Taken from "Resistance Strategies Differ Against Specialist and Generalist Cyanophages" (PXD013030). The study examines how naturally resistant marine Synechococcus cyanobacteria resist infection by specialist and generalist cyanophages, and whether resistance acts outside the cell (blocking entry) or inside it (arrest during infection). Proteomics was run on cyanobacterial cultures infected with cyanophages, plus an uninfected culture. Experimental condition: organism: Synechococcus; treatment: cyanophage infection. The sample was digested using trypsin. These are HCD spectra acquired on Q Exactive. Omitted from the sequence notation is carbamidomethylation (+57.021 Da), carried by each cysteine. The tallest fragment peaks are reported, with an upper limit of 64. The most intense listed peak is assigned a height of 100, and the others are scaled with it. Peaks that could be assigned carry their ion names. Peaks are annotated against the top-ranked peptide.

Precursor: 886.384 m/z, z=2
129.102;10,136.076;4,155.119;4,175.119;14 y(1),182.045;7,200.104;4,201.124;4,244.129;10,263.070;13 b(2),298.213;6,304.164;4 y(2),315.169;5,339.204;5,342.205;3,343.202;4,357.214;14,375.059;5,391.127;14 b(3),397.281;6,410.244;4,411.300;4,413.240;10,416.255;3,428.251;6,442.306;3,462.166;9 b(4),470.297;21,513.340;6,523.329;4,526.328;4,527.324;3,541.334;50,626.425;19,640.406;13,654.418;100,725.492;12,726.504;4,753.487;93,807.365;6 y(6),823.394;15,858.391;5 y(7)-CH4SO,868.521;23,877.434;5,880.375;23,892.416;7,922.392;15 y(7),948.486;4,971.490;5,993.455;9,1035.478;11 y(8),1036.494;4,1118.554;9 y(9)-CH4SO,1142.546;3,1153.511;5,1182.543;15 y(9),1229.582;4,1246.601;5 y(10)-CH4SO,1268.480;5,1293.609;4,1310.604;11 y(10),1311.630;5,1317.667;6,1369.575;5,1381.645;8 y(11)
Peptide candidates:
1. DM[+15.9949]QAQFLDNM[+15.9949]ELER, probability 0.99
PTMs: oxidation on M2 and oxidation on M10; Intensity explained: 19%; Bond coverage: 9 of 13; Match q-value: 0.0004; Neutral mass: 1770.753 Da